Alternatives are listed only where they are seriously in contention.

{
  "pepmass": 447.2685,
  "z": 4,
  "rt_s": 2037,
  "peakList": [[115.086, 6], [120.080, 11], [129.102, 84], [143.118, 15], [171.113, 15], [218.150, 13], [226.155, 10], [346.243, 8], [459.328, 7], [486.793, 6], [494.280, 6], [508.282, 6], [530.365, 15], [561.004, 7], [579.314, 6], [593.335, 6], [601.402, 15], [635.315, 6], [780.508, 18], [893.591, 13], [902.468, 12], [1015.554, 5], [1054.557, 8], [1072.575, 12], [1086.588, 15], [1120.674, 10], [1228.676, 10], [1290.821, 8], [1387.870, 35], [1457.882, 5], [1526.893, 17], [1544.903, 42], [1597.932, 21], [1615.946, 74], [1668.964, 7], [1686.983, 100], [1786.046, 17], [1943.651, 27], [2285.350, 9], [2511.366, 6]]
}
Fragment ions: 1686.983: y17, 1615.946: y16, 1544.903: y15, 1597.932: y16-H2O, 1786.046: precursor, 1526.893: y15-H2O, 171.113: b2, 143.118: a2, 601.402: y6, 530.365: y5, 218.150: y2, 1072.575: b11, 1054.557: b11-H2O, 346.243: y3, 1668.964: y17-H2O, 459.328: y4, 593.335: b12++, 1457.882: y14
Top hit: VAASKERSGVSLAALKKA (0.99)
Molecular formula: C77H140N24O24
Monoisotopic mass: 1785.0472 Da
Explained intensity: 56%
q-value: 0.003
Neutral mass: 1785.045 Da

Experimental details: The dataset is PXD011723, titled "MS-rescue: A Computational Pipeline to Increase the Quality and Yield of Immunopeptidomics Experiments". The sample was sourced from Homo sapiens. Recorded for this sample: strain: Jurkat; material: cells; health: T-cell acute lymphoblastic leukemia; treatment: lysis with sodium deoxycholate; dose: 0.25% (w/v); extract: HLA class I immunoprecipitation (W6/32); fraction: pooled even fractions. Sample preparation did not include digestion with a protease. Acquired on Orbitrap Fusion Lumos.